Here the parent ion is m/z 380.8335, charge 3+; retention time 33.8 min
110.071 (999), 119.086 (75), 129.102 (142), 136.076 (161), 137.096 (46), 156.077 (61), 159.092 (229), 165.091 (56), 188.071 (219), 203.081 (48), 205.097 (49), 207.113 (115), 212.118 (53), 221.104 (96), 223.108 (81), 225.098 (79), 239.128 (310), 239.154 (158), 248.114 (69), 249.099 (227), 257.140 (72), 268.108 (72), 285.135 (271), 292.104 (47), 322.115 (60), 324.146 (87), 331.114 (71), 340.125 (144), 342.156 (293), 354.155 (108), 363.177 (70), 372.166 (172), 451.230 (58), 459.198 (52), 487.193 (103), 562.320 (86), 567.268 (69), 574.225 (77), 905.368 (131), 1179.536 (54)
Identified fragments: {"205.097": "y1 +W", "342.156": "y2 +H", "567.268": "y4 +PQ", "372.166": "b3 +SFH", "459.198": "b4 +S", "574.225": "b5 +D", "324.146": "y2-H2O", "354.155": "b3-H2O", "207.113": "a2", "225.098": "internal HS", "257.140": "internal FH-CO", "285.135": "internal FH", "322.115": "internal HSD-H2O", "340.125": "internal HSD", "363.177": "internal PQH", "487.193": "internal FHSD", "110.071": "Imm-H", "159.092": "Imm-W"}
Peptide call: SFHSDPQHW
Assignment confidence: 0.99
Modifications: none | Elemental formula: C52H65N15O15 | Calculated mass: 1139.4785 Da | Share of listed intensity explained: 57% | Bond coverage: 5 of 8 | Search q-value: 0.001 | Protein: Specifically androgen-regulated gene protein (SARG, Q9BW04) | Position in protein: 313-321 | Taxon: Homo sapiens | Measured neutral mass: 1139.479 Da | Residues the ladder does not order: S1-H3, P6-Q7

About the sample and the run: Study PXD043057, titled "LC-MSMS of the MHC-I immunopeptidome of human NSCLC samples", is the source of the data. The sample material stems from Homo sapiens. Recorded for this sample: material: lung tumor tissue; clinical group: non-small cell lung carcinoma; extract: MHC class I immunoprecipitation (W6/32), eluted peptides. Prep note: protease digestion skipped. Measurements were performed with orbitrap as the instrument.